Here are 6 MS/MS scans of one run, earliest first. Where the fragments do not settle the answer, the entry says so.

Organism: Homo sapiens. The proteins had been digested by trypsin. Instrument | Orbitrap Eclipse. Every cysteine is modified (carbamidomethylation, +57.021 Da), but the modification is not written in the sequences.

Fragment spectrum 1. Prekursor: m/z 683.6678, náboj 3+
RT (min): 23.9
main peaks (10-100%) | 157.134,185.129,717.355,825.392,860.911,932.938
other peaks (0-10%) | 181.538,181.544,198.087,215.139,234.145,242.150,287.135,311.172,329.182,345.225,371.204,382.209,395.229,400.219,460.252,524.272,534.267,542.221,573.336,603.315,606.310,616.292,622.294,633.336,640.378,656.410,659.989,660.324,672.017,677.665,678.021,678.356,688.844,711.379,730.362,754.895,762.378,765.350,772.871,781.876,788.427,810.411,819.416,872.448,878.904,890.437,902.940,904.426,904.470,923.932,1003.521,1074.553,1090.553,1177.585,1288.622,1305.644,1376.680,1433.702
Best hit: AIGSASEGAQSSLQEVYHKS
Assignment confidence: 99%
Molecular formula: C86H137N25O33 | Monoisotopic mass: 2047.9811 Da | From protein: Proteasome subunit alpha type-5 (PSMA5, P28066) | Residues: 169-188
Fragment ions:
y18++	932.94
a2+	157.13
b2+	185.13
y15++	825.39
y16++	860.91
y13++	717.36
y17++	904.43
y18-H2O++	923.93
p-H2O+++	677.67
y10+	1177.59
y4+	534.27
y14++	781.88
b3+	242.15
y3+	371.20
y9+	1090.55
y13+	1433.70
y7+	890.44
y2+	234.15
y6+	762.38
y11+	1305.64
y19+++ 13C	660.32
y5+	633.34
y8+	1003.52
b4+	329.18
b5-H2O+	382.21
b7+	616.29
y19+++	659.99
y11-NH3+	1288.62
y18+++	622.29
b4-H2O+	311.17
y12+	1376.68
y14-H2O++	772.87
y12++	688.84
b5+	400.22
internal-AQS	287.14

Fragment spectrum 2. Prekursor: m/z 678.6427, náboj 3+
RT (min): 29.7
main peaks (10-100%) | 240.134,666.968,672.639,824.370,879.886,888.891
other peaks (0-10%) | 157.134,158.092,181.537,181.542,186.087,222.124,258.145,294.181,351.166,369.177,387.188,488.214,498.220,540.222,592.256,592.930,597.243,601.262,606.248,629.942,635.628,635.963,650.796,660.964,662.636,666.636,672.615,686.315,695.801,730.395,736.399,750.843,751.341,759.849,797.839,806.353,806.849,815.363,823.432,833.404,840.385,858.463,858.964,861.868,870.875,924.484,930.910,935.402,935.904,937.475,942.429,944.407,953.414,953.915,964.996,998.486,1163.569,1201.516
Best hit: EKEEFAVPENSSVQQFK plus a calcium ion in place of two protons (+37.947 Da), site not determined
Assignment confidence: 90%
Fragment ions:
p-H2O+++	672.64
y15++	888.89
b2-H2O+	240.13
y15-H2O++	879.89
y14++	824.37
y16+++ 13C	635.96
y13++	759.85
y16+++	635.63
y10++	601.26
b15++	870.88
y12++	686.32
b15-H2O++	861.87
y14-H2O++	815.36
b16++	944.41
b3+	387.19
b14++	806.85
b14-H2O++	797.84
y2+	294.18
b3-H2O+	369.18
y10+	1201.52
b2+	258.15
y11++	650.80
b7+	833.40
y10-H2O++	592.26
b4-H2O+	498.22
y13-NH3++	751.34
b16-H2O++ 13C	935.90
b10++	606.25
b10-H2O++	597.24
y15+++	592.93
y7+	823.43
y13-H2O++	750.84
b16-H2O++	935.40
y8+	937.48
y6+	736.40
b9-H2O++	540.22

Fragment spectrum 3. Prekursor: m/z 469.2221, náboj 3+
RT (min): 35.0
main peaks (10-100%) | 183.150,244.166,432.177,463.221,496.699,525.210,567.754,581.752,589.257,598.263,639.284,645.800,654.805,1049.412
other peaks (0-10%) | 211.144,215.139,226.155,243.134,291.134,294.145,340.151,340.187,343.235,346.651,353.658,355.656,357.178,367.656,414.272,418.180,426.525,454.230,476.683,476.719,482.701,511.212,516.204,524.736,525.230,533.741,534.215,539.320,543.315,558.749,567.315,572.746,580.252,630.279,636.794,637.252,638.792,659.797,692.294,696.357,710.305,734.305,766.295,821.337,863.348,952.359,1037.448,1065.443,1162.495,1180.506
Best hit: no reliable match

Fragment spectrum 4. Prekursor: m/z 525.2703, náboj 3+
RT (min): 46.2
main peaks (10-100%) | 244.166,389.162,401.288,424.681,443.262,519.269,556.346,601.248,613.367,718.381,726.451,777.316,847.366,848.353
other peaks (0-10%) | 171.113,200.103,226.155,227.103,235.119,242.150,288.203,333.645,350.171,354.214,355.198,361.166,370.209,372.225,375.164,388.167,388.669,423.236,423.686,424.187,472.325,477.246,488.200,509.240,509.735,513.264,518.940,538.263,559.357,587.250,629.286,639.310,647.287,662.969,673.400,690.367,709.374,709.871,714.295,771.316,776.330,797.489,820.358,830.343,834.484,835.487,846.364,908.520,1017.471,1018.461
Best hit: HPELFEALGIAQPK, carrying an aluminium ion in place of three protons (+23.958 Da) at an undetermined site
Assignment confidence: 90%
From protein: 26S proteasome regulatory subunit 8 (PSMC5, P62195) | Residues: 171-184
Fragment ions:
y6+	613.37
b6++	389.16
b7+	848.35
y2+	244.17
y4+	443.26
p-H2O+++	519.27
b6+	777.32
y7+	726.45
y5+	556.35
b7++	424.68
b9+	1018.46
y8+	797.49
b2+	235.12
y3-NH3+	355.20
y13-H2O++	709.87
y2-H2O+	226.16
internal-LG	171.11
b7-H2O+	830.34
a7+	820.36
y3-H2O+	354.21
b4+	477.25
b9++	509.74
internal-AQ	200.10
internal-GIAQ	370.21
y3+	372.23
internal-PE	227.10
internal-ALG	242.15

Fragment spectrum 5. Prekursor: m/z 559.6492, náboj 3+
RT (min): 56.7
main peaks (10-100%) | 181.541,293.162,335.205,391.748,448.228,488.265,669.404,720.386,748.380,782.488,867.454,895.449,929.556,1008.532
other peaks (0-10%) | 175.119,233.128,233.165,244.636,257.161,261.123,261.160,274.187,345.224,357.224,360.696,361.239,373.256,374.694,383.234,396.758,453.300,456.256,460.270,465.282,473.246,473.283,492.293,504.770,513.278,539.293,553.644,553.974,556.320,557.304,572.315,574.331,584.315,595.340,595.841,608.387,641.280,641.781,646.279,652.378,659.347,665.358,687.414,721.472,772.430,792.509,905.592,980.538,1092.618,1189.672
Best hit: RSLMPYFLLT[Dehydrated]QAVR
Assignment confidence: 80%
Close rivals: none of these, 20%
Fragment ions:
y6+	669.40
b6+	748.38
b4+	488.27
y7+	782.49
b7+	895.45
y8+	929.56
y6++	335.21
b8+	1008.53
y7++	391.75
a6+	720.39
a7+	867.45
b5++	293.16
b7++	448.23
p-NH3+++	553.97
y1+	175.12
y8++	465.28
y4-NH3+	456.26
b3+	357.22
y9+	1092.62
internal-PY-CO	233.13
a8+	980.54
y5+	556.32
y4+	473.28
b8++	504.77
b6++	374.69
a4+	460.27
y3+	345.22
internal-FL-CO	233.17
y6-NH3+	652.38
p-H2O+++	553.64
y5-NH3+	539.29
y7-NH3++	383.23
y10+	1189.67
y10++ 13C	595.84
y2-NH3+	257.16
internal-FL	261.16
y10++	595.34
y2+	274.19
internal-PY	261.12
b4++	244.64

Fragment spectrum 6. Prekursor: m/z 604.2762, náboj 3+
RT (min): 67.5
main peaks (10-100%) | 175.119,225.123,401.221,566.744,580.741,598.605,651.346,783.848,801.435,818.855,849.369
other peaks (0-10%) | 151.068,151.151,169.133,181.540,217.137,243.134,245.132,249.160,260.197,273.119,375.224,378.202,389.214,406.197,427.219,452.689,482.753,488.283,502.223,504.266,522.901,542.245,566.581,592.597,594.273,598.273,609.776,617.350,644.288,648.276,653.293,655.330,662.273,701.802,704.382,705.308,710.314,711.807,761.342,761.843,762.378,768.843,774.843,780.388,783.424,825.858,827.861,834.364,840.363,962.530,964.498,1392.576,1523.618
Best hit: LMFNSPGFVEYVVDR with a calcium ion in place of two protons (+37.947 Da); the site is not settled
Assignment confidence: 90%
From protein: 26S proteasome non-ATPase regulatory subunit 5 (PSMD5, Q16401) | Residues: 430-444
Fragment ions:
y13++	783.85
y1+	175.12
y5+	651.35
y14++	849.37
internal-PGFV	401.22
p-NH3+++	598.61
a2+	217.14
p-H2O+++	598.27
y4+	488.28
y14+++	566.58
y3+	389.21
y13-H2O++	774.84
b2+	245.13
y12++	710.31
y10++	609.78
y13+++	522.90
y14-H2O++	840.36
y12-NH3++	701.80
y11-H2O++	644.29
y11++	653.29
y2-NH3+	273.12